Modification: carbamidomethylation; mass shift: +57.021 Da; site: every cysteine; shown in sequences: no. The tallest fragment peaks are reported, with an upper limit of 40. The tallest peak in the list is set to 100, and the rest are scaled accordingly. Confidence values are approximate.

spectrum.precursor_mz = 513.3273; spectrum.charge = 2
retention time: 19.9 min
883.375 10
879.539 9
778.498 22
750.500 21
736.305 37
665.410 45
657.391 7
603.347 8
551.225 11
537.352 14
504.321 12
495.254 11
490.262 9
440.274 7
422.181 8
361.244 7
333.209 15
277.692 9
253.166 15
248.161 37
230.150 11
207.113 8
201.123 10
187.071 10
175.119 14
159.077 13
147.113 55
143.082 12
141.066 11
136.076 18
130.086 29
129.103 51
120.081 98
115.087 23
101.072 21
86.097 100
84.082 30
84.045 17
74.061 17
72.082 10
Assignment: LRVPAQLTK
Chance of being right: 99%
PTMs: none
Formula: C46H84N14O12
Theoretical neutral mass: 1024.6393 Da
Precursor mass error: +0.7 ppm
Intensity explained: 63%
Cleavages seen: 5 of 8
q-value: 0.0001
From protein: AsmA family protein (MXAN_0182, Q1DFV8)
Protein's organism: Myxococcus xanthus
Neutral mass: 1024.640 Da
Fragment ions: 72.08 (V immonium), 74.06 (T immonium), 84.05 (Q-NH3 immonium), 84.08 (K-NH3 immonium), 86.10 (L/I immonium), 101.07 (Q immonium), 129.10 (y1-H2O), 130.09 (y1-NH3), 147.11 (y1), 230.15 (y2-H2O), 248.16 (y2), 253.17 (b2-NH3), 333.21 (b6++), 361.24 (y3), 440.27 (b8++), 504.32 (precursor-H2O++), 537.35 (b5), 657.39 (y6), 665.41 (b6), 750.50 (a7), 778.50 (b7), 879.54 (b8)

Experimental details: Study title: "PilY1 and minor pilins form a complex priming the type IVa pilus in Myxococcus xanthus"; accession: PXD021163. The sample is from Myxococcus xanthus DK 1622. Enzymatic digestion was performed using trypsin. The spectra were recorded on Q Exactive.